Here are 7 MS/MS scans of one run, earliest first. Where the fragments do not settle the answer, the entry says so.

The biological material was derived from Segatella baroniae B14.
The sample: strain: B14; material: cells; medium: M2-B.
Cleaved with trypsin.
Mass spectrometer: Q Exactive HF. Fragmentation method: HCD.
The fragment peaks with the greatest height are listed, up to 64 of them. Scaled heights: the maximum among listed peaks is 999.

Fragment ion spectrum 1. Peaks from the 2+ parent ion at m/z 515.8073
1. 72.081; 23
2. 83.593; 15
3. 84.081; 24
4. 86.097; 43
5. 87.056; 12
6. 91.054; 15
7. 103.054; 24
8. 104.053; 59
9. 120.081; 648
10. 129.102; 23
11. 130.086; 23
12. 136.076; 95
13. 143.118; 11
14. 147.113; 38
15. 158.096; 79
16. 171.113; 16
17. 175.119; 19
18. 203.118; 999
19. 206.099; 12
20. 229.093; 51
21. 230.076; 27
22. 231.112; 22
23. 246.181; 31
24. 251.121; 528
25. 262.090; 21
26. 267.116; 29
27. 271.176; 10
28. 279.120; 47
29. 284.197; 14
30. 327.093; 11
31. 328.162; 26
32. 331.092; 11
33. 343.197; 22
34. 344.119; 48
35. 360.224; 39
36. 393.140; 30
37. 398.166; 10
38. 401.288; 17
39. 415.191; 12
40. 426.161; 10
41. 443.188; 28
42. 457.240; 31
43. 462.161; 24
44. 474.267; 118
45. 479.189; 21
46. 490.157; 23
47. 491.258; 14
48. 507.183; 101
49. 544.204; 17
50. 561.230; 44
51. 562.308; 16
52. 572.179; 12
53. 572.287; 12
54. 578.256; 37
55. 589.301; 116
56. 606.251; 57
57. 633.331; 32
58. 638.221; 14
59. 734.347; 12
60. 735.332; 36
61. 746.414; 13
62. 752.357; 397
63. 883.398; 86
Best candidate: AVILAAGTASR selected as M+1, 0.35 / other, 0.65
Fragment annotation: 72.081 is immonium V, 86.097 is immonium L/I, 143.118 is a2, 171.113 is b2, 175.119 is y1, 284.197 is b3, 491.258 is y5, 633.331 is y7, 746.414 is y8

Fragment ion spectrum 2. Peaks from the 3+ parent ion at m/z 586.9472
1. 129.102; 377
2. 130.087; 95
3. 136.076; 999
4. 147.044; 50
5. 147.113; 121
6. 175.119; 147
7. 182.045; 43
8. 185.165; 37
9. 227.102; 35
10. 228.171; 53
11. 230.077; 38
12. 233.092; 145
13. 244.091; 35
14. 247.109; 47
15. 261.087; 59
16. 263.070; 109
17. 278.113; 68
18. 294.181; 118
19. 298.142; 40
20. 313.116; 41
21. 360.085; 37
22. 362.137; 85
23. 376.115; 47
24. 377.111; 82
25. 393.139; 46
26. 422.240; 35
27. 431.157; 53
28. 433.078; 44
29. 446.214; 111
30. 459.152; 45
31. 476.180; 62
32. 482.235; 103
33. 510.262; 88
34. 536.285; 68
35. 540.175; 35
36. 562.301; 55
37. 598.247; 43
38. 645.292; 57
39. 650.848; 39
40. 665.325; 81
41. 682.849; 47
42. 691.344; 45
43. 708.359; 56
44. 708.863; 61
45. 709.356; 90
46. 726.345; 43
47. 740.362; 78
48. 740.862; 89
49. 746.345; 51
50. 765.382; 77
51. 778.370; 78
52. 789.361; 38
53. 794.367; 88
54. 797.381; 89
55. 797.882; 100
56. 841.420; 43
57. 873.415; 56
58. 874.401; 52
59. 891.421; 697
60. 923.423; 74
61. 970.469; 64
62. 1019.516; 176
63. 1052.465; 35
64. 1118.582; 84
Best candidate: YNDM[Oxidation]VVKPEENGAFK selected as M+2, 0.99
Fragment annotation: 129.102 is y1-H2O, 130.087 is y1-NH3, 136.076 is immonium Y, 147.113 is y1, 227.102 is PE internal, 228.171 is VK internal, 230.077 is ND internal, 244.091 is EN internal, 247.109 is M[Oxidation]V internal, 261.087 is b2-NH3, 263.070 is DM[Oxidation] internal, 278.113 is b2, 294.181 is y2, 362.137 is DM[Oxidation]V internal, 376.115 is b3-NH3, 377.111 is NDM[Oxidation] internal, 393.139 is b3, 422.240 is y4, 446.214 is y8 2+, 476.180 is b4-CH4SO, 482.235 is b8 2+, 510.262 is y9 2+, 536.285 is y5, 540.175 is b4, 598.247 is PEENGA internal, 650.848 is y12-CH4SO 2+, 665.325 is y6, 682.849 is y12 2+, 708.359 is y13-CH4SO 2+, 708.863 is y13-CH4SO 2+ isotope, 740.362 is y13 2+, 740.862 is y13 2+ isotope, 765.382 is y14-CH4SO 2+, 794.367 is y7, 797.381 is y14 2+, 797.882 is y14 2+ isotope, 873.415 is y8-H2O, 874.401 is y8-NH3, 891.421 is y8, 1019.516 is y9, 1118.582 is y10

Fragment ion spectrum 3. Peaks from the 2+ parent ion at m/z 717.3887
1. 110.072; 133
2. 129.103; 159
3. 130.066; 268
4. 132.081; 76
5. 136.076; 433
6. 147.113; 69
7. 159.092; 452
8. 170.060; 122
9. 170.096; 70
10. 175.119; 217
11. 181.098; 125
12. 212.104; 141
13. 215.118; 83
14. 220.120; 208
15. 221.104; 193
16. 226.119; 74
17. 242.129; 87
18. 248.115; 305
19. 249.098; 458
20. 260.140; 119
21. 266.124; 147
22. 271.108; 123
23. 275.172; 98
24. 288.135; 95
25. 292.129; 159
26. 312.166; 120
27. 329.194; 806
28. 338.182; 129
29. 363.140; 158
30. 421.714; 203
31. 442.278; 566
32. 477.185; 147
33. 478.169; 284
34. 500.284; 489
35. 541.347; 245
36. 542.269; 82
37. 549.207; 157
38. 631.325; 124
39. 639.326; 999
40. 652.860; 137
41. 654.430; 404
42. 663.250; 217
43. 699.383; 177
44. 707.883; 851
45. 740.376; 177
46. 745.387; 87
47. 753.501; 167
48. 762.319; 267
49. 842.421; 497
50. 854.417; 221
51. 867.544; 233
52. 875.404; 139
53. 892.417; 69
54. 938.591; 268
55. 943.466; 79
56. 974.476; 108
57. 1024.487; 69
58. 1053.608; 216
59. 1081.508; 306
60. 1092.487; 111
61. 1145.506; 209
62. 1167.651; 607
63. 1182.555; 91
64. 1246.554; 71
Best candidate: QHNDANVLVLPGR selected as M+1, 0.99
Fragment annotation: 110.072 is immonium H, 175.119 is y1, 248.115 is b2-H2O, 249.098 is b2-NH3, 266.124 is b2, 312.166 is y3-NH3, 329.194 is y3, 363.140 is b3-NH3, 442.278 is y4, 477.185 is b4-H2O, 478.169 is b4-NH3, 541.347 is y5, 549.207 is b5-NH3, 652.860 is y12 2+, 654.430 is y6, 663.250 is b6-NH3, 707.883 is parent-H2O 2+, 753.501 is y7, 762.319 is b7-NH3, 867.544 is y8, 875.404 is b8-NH3, 974.476 is b9-NH3, 1053.608 is y10, 1167.651 is y11

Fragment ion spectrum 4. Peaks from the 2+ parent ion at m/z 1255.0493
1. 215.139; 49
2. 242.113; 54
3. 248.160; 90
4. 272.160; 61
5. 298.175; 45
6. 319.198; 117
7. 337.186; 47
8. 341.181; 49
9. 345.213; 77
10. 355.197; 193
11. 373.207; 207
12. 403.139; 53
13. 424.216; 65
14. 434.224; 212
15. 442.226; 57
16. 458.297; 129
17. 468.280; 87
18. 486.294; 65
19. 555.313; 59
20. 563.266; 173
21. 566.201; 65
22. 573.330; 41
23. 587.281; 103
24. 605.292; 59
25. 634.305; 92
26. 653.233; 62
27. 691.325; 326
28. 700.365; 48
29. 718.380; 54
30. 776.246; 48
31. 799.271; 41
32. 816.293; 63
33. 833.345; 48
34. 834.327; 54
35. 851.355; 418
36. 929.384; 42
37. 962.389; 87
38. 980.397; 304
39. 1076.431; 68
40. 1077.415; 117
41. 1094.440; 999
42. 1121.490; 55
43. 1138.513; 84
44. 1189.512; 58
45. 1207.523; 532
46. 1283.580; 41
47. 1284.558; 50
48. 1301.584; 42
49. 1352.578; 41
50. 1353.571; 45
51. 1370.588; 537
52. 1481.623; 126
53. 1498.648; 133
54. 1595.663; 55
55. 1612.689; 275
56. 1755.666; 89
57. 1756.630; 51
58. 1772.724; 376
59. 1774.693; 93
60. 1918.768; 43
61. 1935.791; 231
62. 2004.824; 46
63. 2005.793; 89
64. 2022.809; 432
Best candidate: LTTGISYC[Carbamidomethyl]NQYINEC[Carbamidomethyl]GAEDATK selected as M+1, 0.99
Fragment annotation: 215.139 is b2, 248.160 is y2, 272.160 is TGI internal, 298.175 is b3-H2O, 319.198 is y3, 345.213 is a4, 355.197 is b4-H2O, 373.207 is b4, 403.139 is C[Carbamidomethyl]NQ internal, 434.224 is y4, 458.297 is a5, 468.280 is b5-H2O, 486.294 is b5, 555.313 is b6-H2O, 563.266 is y5, 566.201 is YC[Carbamidomethyl]NQ internal, 634.305 is y6, 691.325 is y7, 718.380 is b7-H2O, 833.345 is y8-H2O, 834.327 is y8-NH3, 851.355 is y8, 962.389 is y9-H2O, 980.397 is y9, 1076.431 is y10-H2O, 1077.415 is y10-NH3, 1094.440 is y10, 1121.490 is b10-NH3, 1138.513 is b10, 1189.512 is y11-H2O, 1207.523 is y11, 1283.580 is b11-H2O, 1284.558 is b11-NH3, 1301.584 is b11, 1352.578 is y12-H2O, 1353.571 is y12-NH3, 1370.588 is y12, 1481.623 is y13-NH3, 1498.648 is y13, 1595.663 is y14-NH3, 1612.689 is y14, 1772.724 is y15, 1918.768 is y16-NH3, 1935.791 is y16, 2005.793 is y17-NH3, 2022.809 is y17

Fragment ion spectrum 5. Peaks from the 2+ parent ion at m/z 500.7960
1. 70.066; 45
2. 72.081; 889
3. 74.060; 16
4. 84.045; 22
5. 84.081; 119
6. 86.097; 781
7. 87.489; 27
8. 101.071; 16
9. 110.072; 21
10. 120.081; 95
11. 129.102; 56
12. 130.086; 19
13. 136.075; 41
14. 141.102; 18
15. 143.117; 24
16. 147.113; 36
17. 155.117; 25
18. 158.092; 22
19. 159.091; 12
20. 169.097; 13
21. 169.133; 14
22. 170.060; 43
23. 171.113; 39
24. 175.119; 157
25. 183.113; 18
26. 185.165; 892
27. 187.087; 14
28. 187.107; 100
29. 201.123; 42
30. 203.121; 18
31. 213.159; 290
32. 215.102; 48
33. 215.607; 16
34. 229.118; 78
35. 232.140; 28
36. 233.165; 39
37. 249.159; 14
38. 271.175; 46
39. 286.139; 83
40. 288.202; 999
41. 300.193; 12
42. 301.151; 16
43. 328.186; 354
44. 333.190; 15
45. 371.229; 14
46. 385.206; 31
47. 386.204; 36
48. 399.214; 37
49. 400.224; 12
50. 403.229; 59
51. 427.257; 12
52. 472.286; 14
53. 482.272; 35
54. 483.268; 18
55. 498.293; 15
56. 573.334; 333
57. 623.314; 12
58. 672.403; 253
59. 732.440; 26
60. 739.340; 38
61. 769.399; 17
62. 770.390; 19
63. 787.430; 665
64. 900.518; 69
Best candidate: VLDVAVDIR selected as M+1, 0.99
Fragment annotation: 72.081 is immonium V, 86.097 is immonium L/I, 143.117 is VA-CO internal, 158.092 is y1-NH3, 171.113 is VA internal, 175.119 is y1, 185.165 is a2, 187.107 is DV-CO internal, 201.123 is LD-CO internal, 213.159 is b2, 215.102 is DV internal, 229.118 is LD internal, 271.175 is y2-NH3, 286.139 is DVA internal, 288.202 is y2, 300.193 is a3, 328.186 is b3, 385.206 is DVAV internal, 386.204 is y3-NH3, 403.229 is y3, 427.257 is b4, 498.293 is b5, 573.334 is y5, 672.403 is y6, 787.430 is y7, 900.518 is y8

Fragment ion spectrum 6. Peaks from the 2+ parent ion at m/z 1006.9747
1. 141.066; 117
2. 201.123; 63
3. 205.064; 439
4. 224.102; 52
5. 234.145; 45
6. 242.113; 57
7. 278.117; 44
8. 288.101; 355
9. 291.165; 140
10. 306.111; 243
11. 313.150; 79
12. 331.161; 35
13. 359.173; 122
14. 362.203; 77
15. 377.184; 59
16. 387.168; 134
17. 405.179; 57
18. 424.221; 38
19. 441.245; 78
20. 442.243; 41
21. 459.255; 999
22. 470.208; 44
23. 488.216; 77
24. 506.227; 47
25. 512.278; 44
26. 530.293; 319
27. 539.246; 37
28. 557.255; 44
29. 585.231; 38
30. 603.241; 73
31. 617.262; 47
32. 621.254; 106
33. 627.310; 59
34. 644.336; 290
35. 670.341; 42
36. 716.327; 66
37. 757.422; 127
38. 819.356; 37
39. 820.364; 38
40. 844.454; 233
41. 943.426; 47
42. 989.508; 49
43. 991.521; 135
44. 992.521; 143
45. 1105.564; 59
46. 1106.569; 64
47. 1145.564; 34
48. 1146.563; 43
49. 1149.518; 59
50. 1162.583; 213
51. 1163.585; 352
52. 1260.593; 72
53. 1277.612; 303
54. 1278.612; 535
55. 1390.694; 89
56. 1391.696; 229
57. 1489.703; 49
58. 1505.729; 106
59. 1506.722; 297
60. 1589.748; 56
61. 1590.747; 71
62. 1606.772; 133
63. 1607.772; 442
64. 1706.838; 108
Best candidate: M[Oxidation]GTVTDIDGNFSLNAPAGSK selected as M+2, 0.98
Fragment annotation: 141.066 is b2-CH4SO, 201.123 is TV internal, 205.064 is b2, 234.145 is y2, 242.113 is b3-CH4SO, 278.117 is a3, 288.101 is b3-H2O, 291.165 is y3, 306.111 is b3, 313.150 is PAGS internal, 362.203 is y4, 377.184 is a4, 387.168 is b4-H2O, 405.179 is b4, 441.245 is y5-H2O, 459.255 is y5, 488.216 is b5-H2O, 506.227 is b5, 512.278 is y6-H2O, 530.293 is y6, 557.255 is b6-CH4SO, 603.241 is b6-H2O, 621.254 is b6, 627.310 is y7-NH3, 644.336 is y7, 670.341 is b7-CH4SO, 716.327 is b7-H2O, 757.422 is y8, 844.454 is y9, 991.521 is y10, 992.521 is y10 isotope, 1105.564 is y11, 1106.569 is y11 isotope, 1145.564 is y12-NH3, 1146.563 is y12-NH3 isotope, 1162.583 is y12, 1163.585 is y12 isotope, 1260.593 is y13-NH3, 1277.612 is y13, 1278.612 is y13 isotope, 1390.694 is y14, 1391.696 is y14 isotope, 1505.729 is y15, 1506.722 is y15 isotope, 1589.748 is y16-NH3, 1590.747 is y16-NH3 isotope, 1606.772 is y16, 1607.772 is y16 isotope

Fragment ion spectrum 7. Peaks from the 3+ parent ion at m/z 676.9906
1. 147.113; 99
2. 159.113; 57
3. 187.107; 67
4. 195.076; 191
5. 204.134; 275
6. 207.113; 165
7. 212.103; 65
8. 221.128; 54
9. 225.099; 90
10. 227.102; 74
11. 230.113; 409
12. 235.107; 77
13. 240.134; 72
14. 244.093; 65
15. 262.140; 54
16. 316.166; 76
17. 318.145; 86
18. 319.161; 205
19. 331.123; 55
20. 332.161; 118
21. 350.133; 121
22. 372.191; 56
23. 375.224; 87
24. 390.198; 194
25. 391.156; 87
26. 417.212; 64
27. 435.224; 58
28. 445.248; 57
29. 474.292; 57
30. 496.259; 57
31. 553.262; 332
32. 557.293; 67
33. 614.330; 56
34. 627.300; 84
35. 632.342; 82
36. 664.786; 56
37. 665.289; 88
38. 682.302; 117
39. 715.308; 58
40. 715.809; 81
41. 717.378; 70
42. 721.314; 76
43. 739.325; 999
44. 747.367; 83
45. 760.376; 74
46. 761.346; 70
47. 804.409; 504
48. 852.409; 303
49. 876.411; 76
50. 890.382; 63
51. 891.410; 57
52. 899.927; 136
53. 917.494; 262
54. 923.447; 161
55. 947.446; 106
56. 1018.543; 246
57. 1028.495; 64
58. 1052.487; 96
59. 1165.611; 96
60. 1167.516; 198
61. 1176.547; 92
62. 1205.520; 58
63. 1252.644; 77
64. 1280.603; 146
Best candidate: TQFDQKLDEAIGEYADGK selected as M+1, 0.99
Fragment annotation: 147.113 is y1, 187.107 is y2-NH3, 204.134 is y2, 207.113 is YA-CO internal, 212.103 is b2-H2O, 230.113 is b2, 235.107 is YA internal, 244.093 is DQ internal, 319.161 is y3, 350.133 is GEY internal, 372.191 is y4-H2O, 390.198 is y4, 553.262 is y5, 682.302 is y6, 721.314 is y7-H2O, 739.325 is y7, 852.409 is y8, 891.410 is y16-NH3 2+, 899.927 is y16 2+, 923.447 is y9, 1052.487 is y10, 1167.516 is y11, 1176.547 is b10, 1280.603 is y12